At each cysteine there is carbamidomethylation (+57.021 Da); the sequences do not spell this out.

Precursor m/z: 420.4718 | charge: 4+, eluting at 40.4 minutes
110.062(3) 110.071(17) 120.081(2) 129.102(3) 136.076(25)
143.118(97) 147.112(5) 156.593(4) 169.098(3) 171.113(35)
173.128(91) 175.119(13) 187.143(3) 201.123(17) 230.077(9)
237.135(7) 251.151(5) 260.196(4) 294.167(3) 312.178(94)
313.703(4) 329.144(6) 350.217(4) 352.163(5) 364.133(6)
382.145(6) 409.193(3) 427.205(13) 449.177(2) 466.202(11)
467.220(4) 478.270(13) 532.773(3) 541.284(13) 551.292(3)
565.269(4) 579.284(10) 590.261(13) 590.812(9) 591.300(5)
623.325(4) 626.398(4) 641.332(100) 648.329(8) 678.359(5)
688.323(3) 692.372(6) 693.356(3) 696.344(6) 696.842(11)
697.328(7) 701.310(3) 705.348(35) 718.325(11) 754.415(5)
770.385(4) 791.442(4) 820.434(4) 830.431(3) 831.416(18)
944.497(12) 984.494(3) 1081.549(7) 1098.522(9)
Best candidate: VAVNDVHLLQYN[Deamidated]HR
Confidence: secure
Runners-up: n/a
Modified residues: deamidation on N12 | Theoretical neutral mass: 1677.8587 Da | Measured neutral mass: 1677.858 Da | Order taken from the database: V1-A2
Ions assigned:
m/z 143.118: a(2)
m/z 312.178: y(2)
m/z 705.348: y(11) 2+
m/z 171.113: b(2)
m/z 136.076: Imm-Y
m/z 831.416: y(6)
m/z 110.071: Imm-H
m/z 175.119: y(1)
m/z 427.205: y(3)
m/z 590.261: y(4)
m/z 541.284: y(8) 2+
m/z 944.497: y(7)
m/z 718.325: y(5)
m/z 696.842: y(11)-NH3 2+
m/z 466.202: int NDVH
m/z 590.812: y(9) 2+
m/z 230.077: int ND
m/z 648.329: y(10) 2+
m/z 1081.549: y(8)
m/z 237.135: int VH
m/z 696.344: y(11)-H2O 2+
m/z 329.144: int VND
m/z 251.151: int HL
m/z 352.163: int DVH
m/z 156.593: y(2) 2+
m/z 350.217: int VHL
m/z 409.193: y(3)-H2O
m/z 294.167: y(2)-H2O
m/z 532.773: y(8)-NH3 2+
m/z 701.310: y(5)-NH3

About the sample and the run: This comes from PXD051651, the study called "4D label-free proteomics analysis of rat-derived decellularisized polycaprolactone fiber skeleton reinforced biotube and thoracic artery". The sample was taken from Rattus norvegicus. Sample details: material: decellularized polycaprolactone fiber reinforced biotube. Protease used: trypsin. For these measurements the instrument was Orbitrap Fusion and fragmentation was done by HCD.